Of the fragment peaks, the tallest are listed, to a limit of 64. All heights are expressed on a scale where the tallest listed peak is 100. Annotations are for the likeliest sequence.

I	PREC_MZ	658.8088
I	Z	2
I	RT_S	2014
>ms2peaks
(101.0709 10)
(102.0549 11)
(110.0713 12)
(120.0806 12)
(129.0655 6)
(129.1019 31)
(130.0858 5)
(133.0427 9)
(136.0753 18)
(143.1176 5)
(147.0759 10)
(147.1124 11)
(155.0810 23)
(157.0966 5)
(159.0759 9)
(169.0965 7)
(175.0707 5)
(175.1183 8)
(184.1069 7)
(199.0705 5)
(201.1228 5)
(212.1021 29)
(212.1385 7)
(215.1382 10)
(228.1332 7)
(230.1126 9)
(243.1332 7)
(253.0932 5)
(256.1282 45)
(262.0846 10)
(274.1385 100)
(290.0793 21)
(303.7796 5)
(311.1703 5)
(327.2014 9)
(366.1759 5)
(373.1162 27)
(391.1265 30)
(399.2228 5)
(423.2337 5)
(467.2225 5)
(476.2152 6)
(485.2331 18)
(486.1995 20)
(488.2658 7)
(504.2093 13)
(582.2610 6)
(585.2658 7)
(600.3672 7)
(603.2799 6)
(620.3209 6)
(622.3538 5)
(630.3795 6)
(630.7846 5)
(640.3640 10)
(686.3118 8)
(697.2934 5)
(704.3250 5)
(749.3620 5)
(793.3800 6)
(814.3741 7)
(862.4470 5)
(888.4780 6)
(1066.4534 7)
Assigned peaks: 274.1385 y3 +PGT, 485.2331 y5 +PN, 290.0793 b2 +C(cam)E, 391.1265 b3 +T, 504.2093 b4 +I, 603.2799 b5 +V, 704.3250 b6 +T, 102.0549 y1-H2O, 159.0759 y2-H2O, 256.1282 y3-H2O, 467.2225 y5-H2O, 373.1162 b3-H2O, 486.1995 b4-H2O, 585.2658 b5-H2O, 686.3118 b6-H2O, 814.3741 b7-H2O, 133.0427 a1, 262.0846 a2, 476.2152 a4, 155.0810 int. PG, 184.1069 int. PN-CO, 201.1228 int. VT, 212.1021 int. PN, 215.1382 int. TI, 230.1126 int. TQ, 366.1759 int. PNPG, 101.0709 immonium Q
First choice: C(cam)ETIVTQPNPGT
Match confidence: high, 99%
Other contenders: none
Mods: carbamidomethylation on C1; Molecular formula: C54H89N15O21S; Monoisotopic mass: 1315.6078 Da; Explained intensity: 62%; Cleavages seen: 7 of 11; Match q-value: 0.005; From protein: Protocadherin-like protein (LOC116305383, A0A6P8IZC5); Termini: one end was not made by the enzyme; Order not fixed by the main ion series: C1-E2, P8-N9, P10-T12

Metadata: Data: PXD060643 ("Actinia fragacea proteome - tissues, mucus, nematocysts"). Taxonomy: Actinia fragacea. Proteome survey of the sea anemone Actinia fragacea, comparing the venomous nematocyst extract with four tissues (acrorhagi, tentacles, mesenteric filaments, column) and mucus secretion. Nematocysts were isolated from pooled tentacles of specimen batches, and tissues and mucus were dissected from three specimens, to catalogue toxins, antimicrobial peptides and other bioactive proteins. Recorded for this sample: extract: SDT buffer protein extract, trypsin digest. Cleaved with trypsin. Spectra were acquired by HCD fragmentation; the instrument was Q Exactive HF.